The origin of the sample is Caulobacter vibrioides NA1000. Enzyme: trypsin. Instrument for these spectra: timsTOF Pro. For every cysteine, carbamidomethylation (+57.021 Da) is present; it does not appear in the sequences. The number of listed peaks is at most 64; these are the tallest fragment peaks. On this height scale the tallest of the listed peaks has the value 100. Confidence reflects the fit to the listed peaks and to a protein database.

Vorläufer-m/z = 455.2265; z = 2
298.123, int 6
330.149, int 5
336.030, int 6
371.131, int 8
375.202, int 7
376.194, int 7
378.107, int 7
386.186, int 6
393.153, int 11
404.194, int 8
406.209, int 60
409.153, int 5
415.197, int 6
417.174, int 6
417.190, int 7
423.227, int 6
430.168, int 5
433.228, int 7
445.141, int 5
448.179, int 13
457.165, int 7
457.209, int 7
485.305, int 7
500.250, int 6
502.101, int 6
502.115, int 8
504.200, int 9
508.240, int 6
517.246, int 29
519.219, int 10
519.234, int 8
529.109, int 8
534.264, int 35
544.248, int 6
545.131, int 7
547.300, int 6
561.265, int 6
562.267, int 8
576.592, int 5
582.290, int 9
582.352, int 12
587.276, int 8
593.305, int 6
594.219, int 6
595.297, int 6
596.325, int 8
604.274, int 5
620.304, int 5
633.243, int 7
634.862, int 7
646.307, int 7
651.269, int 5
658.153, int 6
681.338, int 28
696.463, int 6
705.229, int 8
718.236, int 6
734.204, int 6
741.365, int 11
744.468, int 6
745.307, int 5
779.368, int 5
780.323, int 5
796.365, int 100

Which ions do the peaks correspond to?
406.209	y4
534.264	y5 +Q
681.338	y6 +F
796.365	y7 +D
376.194	b3 +IDF
561.265	b5 +QG
517.246	y5-17
544.248	b5-17
404.194	int FQGA
448.179	int DFQG

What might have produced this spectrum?
#1 IDFQGAMK (prob. 99%)

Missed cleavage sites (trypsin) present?
Count: 0.